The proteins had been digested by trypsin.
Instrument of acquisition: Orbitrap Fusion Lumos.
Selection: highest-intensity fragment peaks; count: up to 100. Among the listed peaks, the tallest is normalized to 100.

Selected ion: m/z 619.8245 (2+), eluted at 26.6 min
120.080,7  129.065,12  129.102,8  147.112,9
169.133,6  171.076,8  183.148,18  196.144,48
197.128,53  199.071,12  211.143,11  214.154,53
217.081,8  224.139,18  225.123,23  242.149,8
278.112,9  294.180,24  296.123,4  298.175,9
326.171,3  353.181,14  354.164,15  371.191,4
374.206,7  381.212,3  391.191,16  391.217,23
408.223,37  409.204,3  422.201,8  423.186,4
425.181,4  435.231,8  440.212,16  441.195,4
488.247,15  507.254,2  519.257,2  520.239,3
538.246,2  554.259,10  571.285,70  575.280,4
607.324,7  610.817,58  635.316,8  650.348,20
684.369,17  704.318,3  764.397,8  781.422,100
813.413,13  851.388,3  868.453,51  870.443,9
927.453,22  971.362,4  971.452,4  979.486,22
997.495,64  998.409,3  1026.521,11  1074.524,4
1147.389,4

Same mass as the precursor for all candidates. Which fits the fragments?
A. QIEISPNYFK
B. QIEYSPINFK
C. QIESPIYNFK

C, i.e. QIESPIYNFK. How many b and y ions does each candidate match? 7 for A, 7 for B and 11 for C.

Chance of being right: 99%
Interpreted peaks:
mz,ion
120.080,Imm-F
129.102,y1-H2O
147.112,y1
183.148,int(PI-CO)
199.071,int(ES-H2O)
211.143,int(PI)
214.154,a2
217.081,int(ES)
224.139,b2-H2O
225.123,b2-NH3
242.149,b2
278.112,int(YN)
294.180,y2
298.175,int(SPI)
353.181,b3-H2O
354.164,b3-NH3
371.191,b3
374.206,int(PIY)
391.217,y6(2+)
408.223,y3
425.181,int(YNF)
440.212,b4-H2O
441.195,b4-NH3
488.247,int(PIYN)
538.246,b5-NH3
554.259,y4-NH3
571.285,y4
610.817,p-H2O(2+)
635.316,int(PIYNF)
650.348,b6-H2O
684.369,y5
764.397,y6-NH3
781.422,y6
813.413,b7-H2O
868.453,y7
927.453,b8-H2O
979.486,y8-H2O
997.495,y8
1074.524,b9-H2O